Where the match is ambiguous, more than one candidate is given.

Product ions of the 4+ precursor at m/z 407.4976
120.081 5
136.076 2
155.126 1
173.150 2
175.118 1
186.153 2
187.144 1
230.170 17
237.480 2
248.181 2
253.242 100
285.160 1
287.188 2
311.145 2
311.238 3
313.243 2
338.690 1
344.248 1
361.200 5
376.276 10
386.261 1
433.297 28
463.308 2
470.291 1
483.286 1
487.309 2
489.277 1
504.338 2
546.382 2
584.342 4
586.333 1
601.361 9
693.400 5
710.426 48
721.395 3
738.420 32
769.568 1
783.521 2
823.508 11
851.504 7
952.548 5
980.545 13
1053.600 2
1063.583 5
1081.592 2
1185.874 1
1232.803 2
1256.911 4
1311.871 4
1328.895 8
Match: (+229.16)-RTNHIETLGK(+229.16)
Estimated confidence: almost certain
Also possible: none close
Calculated mass: 1625.9619 Da; Intensity explained: 54%; Cleavages seen: 7 of 9; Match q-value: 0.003; Organism: Homo sapiens; Observed mass: 1625.961 Da; Residues whose order the peaks leave open: R1-N3
Peak identities: tag ion (230.170), b7+++ (361.200), y1 (376.276), y2 (433.297), b2-NH3 (470.291), y3 (546.382), b3 (601.361), a4 (710.426), b4-NH3 (721.395), b4 (738.420), a5 (823.508), b5 (851.504), a6 (952.548), b6 (980.545), a7 (1053.600), b7-H2O (1063.583), b7 (1081.592)

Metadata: Organism of origin: Homo sapiens. The enzyme used for digestion was trypsin. Tandem mass spectra were obtained on Orbitrap Exploris 480.